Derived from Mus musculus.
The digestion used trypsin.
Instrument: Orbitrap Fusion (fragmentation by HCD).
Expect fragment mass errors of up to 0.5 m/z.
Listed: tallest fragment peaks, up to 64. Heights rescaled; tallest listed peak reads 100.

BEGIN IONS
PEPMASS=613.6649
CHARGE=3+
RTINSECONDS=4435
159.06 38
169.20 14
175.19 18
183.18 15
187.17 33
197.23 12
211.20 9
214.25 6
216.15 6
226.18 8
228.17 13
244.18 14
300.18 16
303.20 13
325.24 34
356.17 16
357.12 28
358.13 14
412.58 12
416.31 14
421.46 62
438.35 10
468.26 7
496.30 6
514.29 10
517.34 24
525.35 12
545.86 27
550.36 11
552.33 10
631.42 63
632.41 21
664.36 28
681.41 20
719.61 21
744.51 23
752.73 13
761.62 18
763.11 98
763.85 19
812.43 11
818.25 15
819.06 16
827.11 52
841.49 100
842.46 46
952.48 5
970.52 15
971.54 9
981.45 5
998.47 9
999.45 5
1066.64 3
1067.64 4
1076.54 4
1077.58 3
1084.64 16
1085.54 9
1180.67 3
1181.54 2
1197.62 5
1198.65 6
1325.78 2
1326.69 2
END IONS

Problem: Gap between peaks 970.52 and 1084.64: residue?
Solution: The peaks are 114.12 apart, matching asparagine (N) with residue mass 114.04.

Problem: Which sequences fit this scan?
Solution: VSMPVQLNEPLNTLQR - near certain

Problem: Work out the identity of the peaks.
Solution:
175.19  y1
303.20  y2
416.31  y3
517.34  y4
631.42  y5
744.51  y6
841.49  y7
421.46  y7^2
970.52  y8
1084.64  y9
1197.62  y10
1325.78  y11
761.62  y13^2
827.11  y14^2
187.17  b2
514.29  b5
998.47  b9
952.48  y8-H2O
1066.64  y9-H2O
169.20  b2-H2O
300.18  b3-H2O
496.30  b5-H2O
981.45  b9-NH3
159.06  a2
632.41  y5 M+1
842.46  y7 M+1
971.54  y8 M+1
999.45  b9 M+1
1085.54  y9 M+1